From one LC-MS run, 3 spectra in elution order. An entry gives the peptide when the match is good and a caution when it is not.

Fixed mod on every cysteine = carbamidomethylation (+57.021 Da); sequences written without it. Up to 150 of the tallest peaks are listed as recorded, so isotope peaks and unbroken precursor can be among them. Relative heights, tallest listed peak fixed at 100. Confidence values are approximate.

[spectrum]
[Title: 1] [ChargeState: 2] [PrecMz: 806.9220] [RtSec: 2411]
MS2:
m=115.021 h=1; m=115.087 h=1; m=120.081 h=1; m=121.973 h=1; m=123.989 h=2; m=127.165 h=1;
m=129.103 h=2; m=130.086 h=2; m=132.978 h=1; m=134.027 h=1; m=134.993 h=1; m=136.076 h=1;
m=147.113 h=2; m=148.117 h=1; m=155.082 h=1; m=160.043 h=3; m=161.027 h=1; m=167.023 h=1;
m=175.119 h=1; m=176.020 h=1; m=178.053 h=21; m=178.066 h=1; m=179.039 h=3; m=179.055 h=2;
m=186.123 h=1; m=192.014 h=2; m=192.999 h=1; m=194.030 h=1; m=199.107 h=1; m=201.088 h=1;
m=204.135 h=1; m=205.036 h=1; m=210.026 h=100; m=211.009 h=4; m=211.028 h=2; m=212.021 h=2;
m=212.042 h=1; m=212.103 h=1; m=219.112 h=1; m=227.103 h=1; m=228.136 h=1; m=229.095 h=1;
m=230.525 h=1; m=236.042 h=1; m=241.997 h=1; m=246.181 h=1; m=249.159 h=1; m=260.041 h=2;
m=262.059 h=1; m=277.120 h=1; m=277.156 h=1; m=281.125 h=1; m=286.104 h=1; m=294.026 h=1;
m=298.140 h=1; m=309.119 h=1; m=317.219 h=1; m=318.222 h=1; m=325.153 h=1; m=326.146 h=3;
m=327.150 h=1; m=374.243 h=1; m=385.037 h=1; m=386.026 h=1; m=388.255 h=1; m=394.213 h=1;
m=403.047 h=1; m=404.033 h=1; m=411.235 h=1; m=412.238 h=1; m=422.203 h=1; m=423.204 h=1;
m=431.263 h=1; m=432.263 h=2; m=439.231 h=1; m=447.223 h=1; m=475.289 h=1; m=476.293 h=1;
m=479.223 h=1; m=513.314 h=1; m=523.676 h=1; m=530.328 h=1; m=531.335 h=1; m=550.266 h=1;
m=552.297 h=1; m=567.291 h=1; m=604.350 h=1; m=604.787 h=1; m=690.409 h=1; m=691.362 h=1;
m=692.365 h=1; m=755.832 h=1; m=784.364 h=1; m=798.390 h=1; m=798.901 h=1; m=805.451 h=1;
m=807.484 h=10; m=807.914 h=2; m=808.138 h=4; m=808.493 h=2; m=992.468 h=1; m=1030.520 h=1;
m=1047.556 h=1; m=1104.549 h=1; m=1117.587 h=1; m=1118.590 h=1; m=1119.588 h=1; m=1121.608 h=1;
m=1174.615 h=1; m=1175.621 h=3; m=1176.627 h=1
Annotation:
147.113,y1 +K
246.181,y2 +V
317.219,y3 +A
388.255,y4 +A
475.289,y5 +S
691.362,y7 +SE
1117.587,y11
1174.615,y12 +G
155.082,b2 +PG
212.103,b3 +G
326.146,b4 +N
439.231,b5 +L
567.291,b7 +GA
129.103,y1-H2O
130.086,y1-NH3
394.213,y8-NH3(2+)
309.119,b4-NH3
422.203,b5-NH3
479.223,b6-NH3
550.266,b7-NH3
411.235,a5
148.117,y1 isotope
318.222,y3 isotope
327.150,b4 isotope
412.238,a5 isotope
423.204,b5-NH3 isotope
1118.590,y11 isotope
1119.588,y11 2nd isotope
Top candidate: PGGNLGAQNLSESAAVK
Match confidence: 0.90
Intensity explained: 11%; Protein's organism: Homo sapiens; Precursor neutral mass: 1611.829 Da

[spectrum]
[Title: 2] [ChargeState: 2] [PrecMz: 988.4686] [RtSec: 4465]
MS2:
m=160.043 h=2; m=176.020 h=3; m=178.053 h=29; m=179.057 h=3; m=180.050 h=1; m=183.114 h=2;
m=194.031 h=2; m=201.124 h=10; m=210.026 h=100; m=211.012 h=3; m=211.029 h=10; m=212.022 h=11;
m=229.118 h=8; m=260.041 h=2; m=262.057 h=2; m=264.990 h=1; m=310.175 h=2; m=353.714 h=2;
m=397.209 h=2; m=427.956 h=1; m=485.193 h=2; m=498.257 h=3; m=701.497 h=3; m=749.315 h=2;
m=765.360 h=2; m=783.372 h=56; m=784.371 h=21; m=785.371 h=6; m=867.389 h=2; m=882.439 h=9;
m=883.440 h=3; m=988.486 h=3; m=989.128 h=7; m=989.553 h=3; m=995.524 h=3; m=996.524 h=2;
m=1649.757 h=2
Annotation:
397.209,y3 +YSK
498.257,y4 +T
783.372,y7 +PGM
882.439,y8 +V
995.524,y9 +L
229.118,b2 +EV
765.360,y7-H2O
310.175,b3-H2O
201.124,a2
784.371,y7 isotope
785.371,y7 2nd isotope
883.440,y8 isotope
996.524,y9 isotope
Top candidate: EVVGGSSDSYLVPGMTYSK
Match confidence: 0.90
Intensity explained: 39%; Protein's organism: Homo sapiens; Precursor neutral mass: 1974.923 Da

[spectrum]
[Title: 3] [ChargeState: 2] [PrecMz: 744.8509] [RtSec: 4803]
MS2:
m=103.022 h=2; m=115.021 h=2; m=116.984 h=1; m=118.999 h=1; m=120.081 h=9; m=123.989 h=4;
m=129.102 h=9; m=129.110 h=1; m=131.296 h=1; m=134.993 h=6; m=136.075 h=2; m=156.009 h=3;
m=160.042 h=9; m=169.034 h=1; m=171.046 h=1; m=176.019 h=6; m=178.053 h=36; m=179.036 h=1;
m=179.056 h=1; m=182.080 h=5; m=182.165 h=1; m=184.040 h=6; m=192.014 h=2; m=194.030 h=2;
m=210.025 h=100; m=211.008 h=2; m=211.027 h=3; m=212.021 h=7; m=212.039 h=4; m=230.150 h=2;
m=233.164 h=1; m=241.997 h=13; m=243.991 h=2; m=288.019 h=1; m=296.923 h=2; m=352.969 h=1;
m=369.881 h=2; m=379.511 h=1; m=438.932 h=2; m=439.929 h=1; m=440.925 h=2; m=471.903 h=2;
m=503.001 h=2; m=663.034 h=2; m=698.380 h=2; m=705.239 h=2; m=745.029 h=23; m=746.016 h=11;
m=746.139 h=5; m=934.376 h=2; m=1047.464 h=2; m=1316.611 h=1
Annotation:
182.080,y1 +Y
230.150,b2 +TK
934.376,b8
1047.464,b9 +L
120.081,imm F
136.075,imm Y
Top candidate: TKPSDEEM(ox)LFIY
Match confidence: 0.55
Precursor neutral mass: 1487.687 Da

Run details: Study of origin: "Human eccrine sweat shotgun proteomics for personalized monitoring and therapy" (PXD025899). The biological source of the sample is Homo sapiens. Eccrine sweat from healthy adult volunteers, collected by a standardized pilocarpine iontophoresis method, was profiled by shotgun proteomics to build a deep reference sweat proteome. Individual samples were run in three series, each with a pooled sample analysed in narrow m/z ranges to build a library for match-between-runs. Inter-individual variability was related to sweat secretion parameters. Acetonitrile protein precipitation, DTT/iodoacetamide, two-step trypsin digestion, C18 ZipTip desalting, MassPREP digest standard spike; nanoLC M-Class HSS T3 C18 180 min gradient, Q Exactive Plus, positive DDA top10; pooled libraries in split m/z ranges. Sample conditions: run type: pooled QC. Protease used: trypsin. Note that the data were acquired on Q Exactive Plus with HCD fragmentation.